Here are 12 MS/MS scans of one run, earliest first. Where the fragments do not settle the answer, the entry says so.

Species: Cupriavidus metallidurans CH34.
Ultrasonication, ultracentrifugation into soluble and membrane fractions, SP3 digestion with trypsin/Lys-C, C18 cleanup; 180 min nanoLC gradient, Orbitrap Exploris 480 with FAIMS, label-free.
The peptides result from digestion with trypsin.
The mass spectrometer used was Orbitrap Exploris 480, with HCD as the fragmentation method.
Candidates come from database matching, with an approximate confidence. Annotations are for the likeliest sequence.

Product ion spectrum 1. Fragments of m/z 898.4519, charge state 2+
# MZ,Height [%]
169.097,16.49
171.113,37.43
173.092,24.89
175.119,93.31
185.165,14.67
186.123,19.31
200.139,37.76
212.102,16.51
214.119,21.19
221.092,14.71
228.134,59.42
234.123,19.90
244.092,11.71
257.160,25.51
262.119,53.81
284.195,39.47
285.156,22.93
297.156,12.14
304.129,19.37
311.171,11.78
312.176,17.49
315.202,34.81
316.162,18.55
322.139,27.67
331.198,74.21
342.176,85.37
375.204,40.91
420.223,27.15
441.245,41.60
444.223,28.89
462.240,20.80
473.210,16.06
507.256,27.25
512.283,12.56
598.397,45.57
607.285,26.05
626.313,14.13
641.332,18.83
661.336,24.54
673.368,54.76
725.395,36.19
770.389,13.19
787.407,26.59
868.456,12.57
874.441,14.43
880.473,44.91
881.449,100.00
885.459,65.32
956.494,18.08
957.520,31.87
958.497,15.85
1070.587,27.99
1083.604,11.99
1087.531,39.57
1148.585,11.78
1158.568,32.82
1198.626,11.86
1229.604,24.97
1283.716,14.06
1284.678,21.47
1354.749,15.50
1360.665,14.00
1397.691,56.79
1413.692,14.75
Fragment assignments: y3 +PSK 331.20; y6 +GC(cam)I 661.34; y8 +NV 874.44; y13 1360.67; b2 +YG 221.09; b3 +T 322.14; y11-NH3 1229.60; b3-H2O 304.13
Peptide: YGTLGGVC(cam)LNVGC(cam)IPSK at M+1
Certainty: 0.75
Competing matches: other, probability 0.25
Precursor neutral mass: 1794.889 Da (M+1 peak)

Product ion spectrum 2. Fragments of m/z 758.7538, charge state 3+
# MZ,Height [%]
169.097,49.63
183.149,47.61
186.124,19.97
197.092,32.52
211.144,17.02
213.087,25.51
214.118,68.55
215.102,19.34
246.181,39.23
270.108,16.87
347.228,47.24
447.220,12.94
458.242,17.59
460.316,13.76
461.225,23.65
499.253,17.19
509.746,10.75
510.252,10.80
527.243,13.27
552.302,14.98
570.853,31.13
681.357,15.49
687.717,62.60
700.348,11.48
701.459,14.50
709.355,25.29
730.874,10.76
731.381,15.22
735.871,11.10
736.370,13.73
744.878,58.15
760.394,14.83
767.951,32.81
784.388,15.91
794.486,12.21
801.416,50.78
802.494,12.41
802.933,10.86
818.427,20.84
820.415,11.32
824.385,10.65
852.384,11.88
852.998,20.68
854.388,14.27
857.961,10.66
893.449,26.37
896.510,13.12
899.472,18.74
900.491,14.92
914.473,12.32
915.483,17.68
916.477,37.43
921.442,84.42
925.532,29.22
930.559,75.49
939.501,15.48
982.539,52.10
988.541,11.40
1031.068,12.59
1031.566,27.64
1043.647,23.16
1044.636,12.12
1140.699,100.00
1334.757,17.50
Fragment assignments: y2 +VK 246.18; y3 +T 347.23; y4 +I 460.32; y7 +GAL 701.46; y8 +T 802.49; y10 +GA 930.56; y11 +I 1043.65; y12 +P 1140.70; y12^2 570.85; y14 +GH 1334.76; y16^2 +SL 767.95; y18^2 +GI 853.00; y19^2 +S 896.51; y21^2 +N(deam)G 982.54; y22^2 +P 1031.07; y22^3 687.72; b2 +VN 214.12; b2-NH3 197.09; b20-NH3^2 899.47; a2 186.12; int(PN(deam)G) 270.11; int(PN(deam)GSGI) 527.24; y22^2 iso1 1031.57
Peptide: VNPN(deam)GSGISLGHPIGATGALITVK
Certainty: 0.90
Precursor neutral mass: 2273.240 Da

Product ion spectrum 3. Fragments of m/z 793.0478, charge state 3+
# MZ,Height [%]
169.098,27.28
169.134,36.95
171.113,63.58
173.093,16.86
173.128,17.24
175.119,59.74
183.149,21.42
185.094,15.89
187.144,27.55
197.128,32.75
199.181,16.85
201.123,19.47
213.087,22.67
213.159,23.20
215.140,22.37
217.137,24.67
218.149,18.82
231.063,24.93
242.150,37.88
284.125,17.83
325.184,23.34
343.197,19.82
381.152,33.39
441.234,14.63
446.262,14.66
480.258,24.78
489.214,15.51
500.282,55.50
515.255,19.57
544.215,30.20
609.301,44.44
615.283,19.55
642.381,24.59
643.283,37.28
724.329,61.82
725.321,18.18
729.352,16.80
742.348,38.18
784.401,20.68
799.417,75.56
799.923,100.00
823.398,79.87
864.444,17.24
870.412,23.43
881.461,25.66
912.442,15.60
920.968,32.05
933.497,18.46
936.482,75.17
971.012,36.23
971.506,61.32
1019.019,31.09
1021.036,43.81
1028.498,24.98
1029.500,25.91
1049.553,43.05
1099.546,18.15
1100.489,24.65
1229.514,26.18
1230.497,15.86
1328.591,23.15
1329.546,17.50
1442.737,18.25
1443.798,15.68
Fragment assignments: y1 +R 175.12; y4 +FTG 480.26; y5 +E 609.30; y6 +D 724.33; y7 +V 823.40; y8 +I 936.48; y9 +I 1049.55; b3 +DQH 381.15; b4 +Y 544.22; b5 +V 643.28; b6 +V 742.35; b7 +Q 870.41; b10 +N(deam)DE 1229.51; b11 +V 1328.59; b6-NH3 725.32
Peptide: DQHYVVQN(deam)DEVIIVDEFTGR
Certainty: 0.90
Precursor neutral mass: 2376.122 Da

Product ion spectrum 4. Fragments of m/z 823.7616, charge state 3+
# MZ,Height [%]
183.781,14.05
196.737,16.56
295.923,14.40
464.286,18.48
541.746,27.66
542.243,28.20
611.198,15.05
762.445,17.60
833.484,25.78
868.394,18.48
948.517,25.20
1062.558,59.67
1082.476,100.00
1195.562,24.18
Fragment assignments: y4 464.29; y7 +GIQ 762.45; y8 +A 833.48; y9 +N(deam) 948.52; y10 +N 1062.56; b8 868.39; b10 +VD 1082.48; b10^2 541.75; b11 +I 1195.56; b10^2 iso1 542.24
Peptide: YAEKDFGGVDILVNN(deam)AGIQFVAK
Certainty: 0.80
Competing matches: YAEKDFGGVDILVN(deam)NAGIQFVAK, probability 0.10
Precursor neutral mass: 2468.263 Da

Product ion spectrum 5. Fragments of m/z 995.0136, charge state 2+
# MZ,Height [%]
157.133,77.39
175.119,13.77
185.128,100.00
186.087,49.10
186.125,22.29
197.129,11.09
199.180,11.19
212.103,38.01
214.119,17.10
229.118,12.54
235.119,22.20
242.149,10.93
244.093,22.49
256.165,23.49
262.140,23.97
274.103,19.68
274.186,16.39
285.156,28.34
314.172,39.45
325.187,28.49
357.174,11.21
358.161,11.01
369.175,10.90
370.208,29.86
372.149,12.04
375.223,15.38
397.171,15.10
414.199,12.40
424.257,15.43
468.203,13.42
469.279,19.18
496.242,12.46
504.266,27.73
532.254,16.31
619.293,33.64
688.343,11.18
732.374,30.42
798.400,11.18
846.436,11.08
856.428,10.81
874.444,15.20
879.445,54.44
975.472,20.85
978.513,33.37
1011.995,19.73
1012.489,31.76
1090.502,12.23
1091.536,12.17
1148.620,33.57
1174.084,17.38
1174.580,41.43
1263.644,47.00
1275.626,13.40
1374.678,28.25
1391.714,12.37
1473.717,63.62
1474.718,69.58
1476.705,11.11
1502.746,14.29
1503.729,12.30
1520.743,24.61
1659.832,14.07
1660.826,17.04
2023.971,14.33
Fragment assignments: y2 +DK 262.14; y3 +I 375.22; y4 +E 504.27; y5 +D 619.29; y6 +L 732.37; y7 +F 879.45; y8 +V 978.51; y10 +GI 1148.62; y11 +N(deam) 1263.64; y12 +Q 1391.71; y13 +E 1520.74; b2 +AI 185.13; b3 +A 256.17; b4 +N 370.21; b5 +V 469.28; y12-NH3 1374.68; y13-H2O 1502.75; y13-NH3 1503.73; a2 157.13; int(AN) 186.09; int(NV-CO) 186.13; int(NV) 214.12; int(VE) 229.12; int(QN(deam)) 244.09; int(ANV) 285.16; int(VEQ) 357.17; int(LDE) 358.16; int(ANVE) 414.20
Peptide: AIANVEQN(deam)GIVFLDEIDK
Certainty: 0.99
Precursor neutral mass: 1988.013 Da

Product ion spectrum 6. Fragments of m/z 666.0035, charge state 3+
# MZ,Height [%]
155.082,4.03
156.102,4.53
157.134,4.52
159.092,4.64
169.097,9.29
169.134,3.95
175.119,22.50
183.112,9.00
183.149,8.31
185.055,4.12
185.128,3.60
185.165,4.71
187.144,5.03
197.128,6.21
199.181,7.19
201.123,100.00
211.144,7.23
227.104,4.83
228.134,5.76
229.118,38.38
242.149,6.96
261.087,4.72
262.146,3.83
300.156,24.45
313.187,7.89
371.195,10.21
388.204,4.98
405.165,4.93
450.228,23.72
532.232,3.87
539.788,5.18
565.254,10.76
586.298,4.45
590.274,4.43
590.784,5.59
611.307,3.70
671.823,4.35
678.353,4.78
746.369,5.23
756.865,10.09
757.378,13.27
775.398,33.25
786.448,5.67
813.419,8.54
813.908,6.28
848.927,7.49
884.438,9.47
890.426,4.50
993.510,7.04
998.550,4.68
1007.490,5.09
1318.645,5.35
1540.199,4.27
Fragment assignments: y1 +R 175.12; y4 +STS 450.23; y5 +D 565.25; y6 +L 678.35; y7 +P 775.40; y7^2 388.20; y11^2 590.27; y12^2 +Y 671.82; y14^2 +GI 756.87; y15^2 +L 813.42; y16^2 +A 848.93; y17^2 +A 884.44; b2 +DI 229.12; b3 +A 300.16; b4 +A 371.20; b13 1318.65; y7-H2O 757.38; a2 201.12; int(IA-CO) 157.13; int(PA) 169.10; int(PL-CO) 183.15; int(IA) 185.13; int(PL) 211.14; int(ALG) 242.15; int(AALG) 313.19
Peptide: DIAALGIYPAVDPLDSTSR with a sodium ion in place of a proton (+21.982 Da); the site is not settled
Certainty: 0.90
Precursor neutral mass: 1994.989 Da

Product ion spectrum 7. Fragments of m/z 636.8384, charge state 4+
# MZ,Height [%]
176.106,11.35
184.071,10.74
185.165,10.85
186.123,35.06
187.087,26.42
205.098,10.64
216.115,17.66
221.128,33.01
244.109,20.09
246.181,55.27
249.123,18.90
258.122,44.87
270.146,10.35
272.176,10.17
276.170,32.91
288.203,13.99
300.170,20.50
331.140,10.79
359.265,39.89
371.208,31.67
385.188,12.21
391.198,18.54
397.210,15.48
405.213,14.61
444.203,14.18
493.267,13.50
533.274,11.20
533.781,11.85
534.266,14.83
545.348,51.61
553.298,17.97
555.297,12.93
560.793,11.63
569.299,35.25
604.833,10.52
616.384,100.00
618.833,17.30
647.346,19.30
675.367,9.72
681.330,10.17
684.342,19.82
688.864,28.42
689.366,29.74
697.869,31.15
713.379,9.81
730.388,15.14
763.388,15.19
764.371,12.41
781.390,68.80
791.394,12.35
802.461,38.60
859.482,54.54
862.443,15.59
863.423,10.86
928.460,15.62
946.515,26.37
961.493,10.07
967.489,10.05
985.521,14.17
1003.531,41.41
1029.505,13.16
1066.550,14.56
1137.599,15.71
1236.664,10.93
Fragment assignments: y2 +VK 246.18; y3 +L 359.27; y4 +W 545.35; y5 +A 616.38; y6 +W 802.46; y7 +G 859.48; y8 +S 946.52; y9 +G 1003.53; b2 +FK 276.17; b3 +E 405.21; b5 +EF 681.33; b7 +TK(cam) 967.49; b8 +V 1066.55; b8^2 533.78; b9 +A 1137.60; b9^2 569.30; b10 +V 1236.66; b10^2 618.83; b11^2 +G 647.35; b12^2 +T 697.87; y9-H2O 985.52; y9-H2O^2 493.27; b6-H2O 764.37; b9-NH3^2 560.79; b12-H2O^2 688.86; b12-NH3^2 689.37; b14-NH3^2 791.39; b16-NH3^2 863.42; int(FG) 205.10; int(GW-CO) 216.12; int(FT-CO) 221.13; int(GW) 244.11; int(FT) 249.12; int(WA) 258.12; int(WL-CO) 272.18; int(WL) 300.17; int(SGW) 331.14; int(AWL) 371.21; int(WAW) 444.20
Peptide: FKEEFTK(cam)VAVGTFGSGWAWLVK
Certainty: 0.75
Competing matches: other, probability 0.25
Precursor neutral mass: 2543.324 Da

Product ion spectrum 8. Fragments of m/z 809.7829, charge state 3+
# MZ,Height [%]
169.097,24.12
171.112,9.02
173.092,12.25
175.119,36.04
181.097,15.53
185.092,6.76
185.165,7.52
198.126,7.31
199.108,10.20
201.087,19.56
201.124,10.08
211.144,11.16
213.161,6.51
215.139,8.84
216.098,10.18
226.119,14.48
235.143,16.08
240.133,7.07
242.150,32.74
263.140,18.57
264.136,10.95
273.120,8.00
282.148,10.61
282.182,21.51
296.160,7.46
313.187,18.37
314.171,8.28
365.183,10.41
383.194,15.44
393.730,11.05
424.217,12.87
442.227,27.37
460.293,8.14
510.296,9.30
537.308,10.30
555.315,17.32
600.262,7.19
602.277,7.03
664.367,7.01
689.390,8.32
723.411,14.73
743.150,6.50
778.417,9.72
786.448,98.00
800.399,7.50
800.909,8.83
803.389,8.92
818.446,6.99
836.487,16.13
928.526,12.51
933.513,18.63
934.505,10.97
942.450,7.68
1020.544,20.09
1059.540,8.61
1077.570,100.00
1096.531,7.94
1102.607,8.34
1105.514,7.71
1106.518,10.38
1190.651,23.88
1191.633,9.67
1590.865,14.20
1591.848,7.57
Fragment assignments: y1 +R 175.12; y4 +TAI 460.29; y6 +QT 689.39; y7 +P 786.45; y7^2 393.73; y8 +F 933.51; y9 +S 1020.54; y10 +G 1077.57; y11 +I 1190.65; y15 1590.87; b2 +EA 201.09; b3 +L 314.17; b4 +Q 442.23; b5 +L 555.32; b7 +PA 723.41; b8 +L 836.49; b3-H2O 296.16; b4-H2O 424.22; b5-H2O 537.31; a2 173.09; int(PA) 169.10; int(IG) 171.11; int(PT-H2O) 181.10; int(PQ-CO) 198.13; int(PT) 199.11; int(LP) 211.14; int(TI) 215.14; int(PQ) 226.12; int(LQ) 242.15; int(LPA) 282.18; int(ALQ) 313.19
Peptide: EALQLPALPTTTIGSFPQTTAIR at M+1
Certainty: 0.99
Precursor neutral mass: 2426.327 Da (M+1 peak)

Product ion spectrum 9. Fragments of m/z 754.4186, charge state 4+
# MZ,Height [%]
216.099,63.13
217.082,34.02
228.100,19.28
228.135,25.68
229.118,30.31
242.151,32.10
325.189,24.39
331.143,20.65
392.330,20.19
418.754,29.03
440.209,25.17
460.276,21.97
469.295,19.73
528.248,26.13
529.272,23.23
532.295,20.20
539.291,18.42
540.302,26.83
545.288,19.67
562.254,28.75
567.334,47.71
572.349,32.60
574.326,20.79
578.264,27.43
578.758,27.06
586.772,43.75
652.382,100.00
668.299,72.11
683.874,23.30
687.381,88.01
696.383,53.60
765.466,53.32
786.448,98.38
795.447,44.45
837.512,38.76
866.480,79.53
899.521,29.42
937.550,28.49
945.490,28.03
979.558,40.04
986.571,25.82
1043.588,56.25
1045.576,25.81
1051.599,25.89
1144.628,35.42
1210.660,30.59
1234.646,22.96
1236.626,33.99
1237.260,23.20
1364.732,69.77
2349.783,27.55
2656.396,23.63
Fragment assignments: y5 567.33; y6 +E 696.38; y7 +V 795.45; y8 +A 866.48; y9 +L 979.56; y14 1364.73; b5 539.29; b6 +I 652.38; b7 +I 765.47; b8^2 +A 418.75; b9 +T 937.55; b12 +GSE 1210.66; b14^2 +VG 683.87; y11-H2O^2 574.33; b9-H2O^2 460.28; b11-H2O^2 532.30; int(AVG) 228.14; int(GLA) 242.15
Peptide: RPDAVIIATGSEVGLAVGAADALAVEGVHVR at M+1
Certainty: 0.90
Precursor neutral mass: 3013.645 Da (M+1 peak)

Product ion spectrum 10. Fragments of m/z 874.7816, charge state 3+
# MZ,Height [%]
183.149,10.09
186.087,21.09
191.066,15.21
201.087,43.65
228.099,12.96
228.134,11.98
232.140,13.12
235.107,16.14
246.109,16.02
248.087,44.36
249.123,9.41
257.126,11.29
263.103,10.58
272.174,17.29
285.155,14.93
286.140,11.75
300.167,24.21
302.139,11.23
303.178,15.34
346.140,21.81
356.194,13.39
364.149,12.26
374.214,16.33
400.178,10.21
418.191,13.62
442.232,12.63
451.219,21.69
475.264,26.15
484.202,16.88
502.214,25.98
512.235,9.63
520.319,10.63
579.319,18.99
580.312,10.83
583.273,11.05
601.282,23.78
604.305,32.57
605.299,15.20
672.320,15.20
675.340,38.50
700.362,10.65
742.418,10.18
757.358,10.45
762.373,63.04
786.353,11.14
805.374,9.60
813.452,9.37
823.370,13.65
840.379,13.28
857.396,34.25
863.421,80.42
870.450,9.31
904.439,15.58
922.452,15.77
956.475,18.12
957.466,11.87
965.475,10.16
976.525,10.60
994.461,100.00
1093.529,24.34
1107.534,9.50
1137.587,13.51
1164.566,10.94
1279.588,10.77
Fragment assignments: y2 +GD 191.07; y3 +G 248.09; y5 +GI 418.19; y8 +SAV 675.34; y9 +S 762.37; b3 +SGT 246.11; b8 823.37; b9 +V 922.45; b11 +GQ 1107.53; y5-H2O 400.18; b3-H2O 228.10; b5-H2O 442.23; b6-H2O 605.30; b8-H2O 805.37; b9-H2O 904.44; int(AVG) 228.13; int(VGQ) 285.16; int(YEA-H2O) 346.14; int(AVGQ) 356.19; int(YEA) 364.15
Peptide: SGTLTYEAVGQLTALGLGQSSAVGIGGD
Certainty: 0.90
Precursor neutral mass: 2621.323 Da

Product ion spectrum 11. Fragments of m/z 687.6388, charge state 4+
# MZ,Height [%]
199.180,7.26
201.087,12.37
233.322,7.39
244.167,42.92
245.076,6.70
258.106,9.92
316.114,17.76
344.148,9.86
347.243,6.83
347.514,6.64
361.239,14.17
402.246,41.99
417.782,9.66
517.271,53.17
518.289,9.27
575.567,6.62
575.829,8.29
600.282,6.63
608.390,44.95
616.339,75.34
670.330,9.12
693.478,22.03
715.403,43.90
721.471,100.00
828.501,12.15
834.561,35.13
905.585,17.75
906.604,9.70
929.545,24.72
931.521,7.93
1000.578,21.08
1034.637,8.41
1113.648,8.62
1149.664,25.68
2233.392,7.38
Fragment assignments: y3 +NIR 402.25; y4 +N(deam) 517.27; y5 +V 616.34; y6 +V 715.40; y7 +L 828.50; y8 +T 929.55; y9 +A 1000.58; y10 +L 1113.65; b6 608.39; b7 +I 721.47; b7^2 361.24; b8 +I 834.56; b8^2 417.78; b9 +A 905.59; b10 +E 1034.64; b11 +D 1149.66; a7 693.48; int(AE) 201.09; int(ED) 245.08; int(GEA) 258.11; int(AED) 316.11; int(EDV) 344.15
Peptide: AGRPLLIIAEDVEGEALATLVVN(deam)NIR
Certainty: 0.95
Precursor neutral mass: 2746.526 Da

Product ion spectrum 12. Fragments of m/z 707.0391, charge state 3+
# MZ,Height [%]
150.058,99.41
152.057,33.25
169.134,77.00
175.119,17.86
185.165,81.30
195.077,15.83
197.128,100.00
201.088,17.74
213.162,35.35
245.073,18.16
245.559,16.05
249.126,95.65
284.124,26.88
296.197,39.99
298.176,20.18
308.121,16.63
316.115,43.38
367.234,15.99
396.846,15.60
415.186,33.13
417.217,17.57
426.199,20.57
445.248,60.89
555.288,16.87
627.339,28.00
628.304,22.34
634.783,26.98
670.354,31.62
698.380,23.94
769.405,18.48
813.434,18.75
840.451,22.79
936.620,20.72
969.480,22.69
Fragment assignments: y1 +M 150.06; y2 +V 249.13; y4 +PV 445.25; b2 +LV 213.16; b6 627.34; b7 +A 698.38; b8 +A 769.41; b9 +A 840.45; b10 +E 969.48; a2 185.17; int(PV-CO) 169.13; int(PV) 197.13; int(EA) 201.09; int(PVV) 296.20; int(SLP) 298.18; int(DEA) 316.12; int(VDEA) 415.19
Peptide: LVDEAVAAAETIAGYSLPVVM
Certainty: 0.90
Precursor neutral mass: 2118.095 Da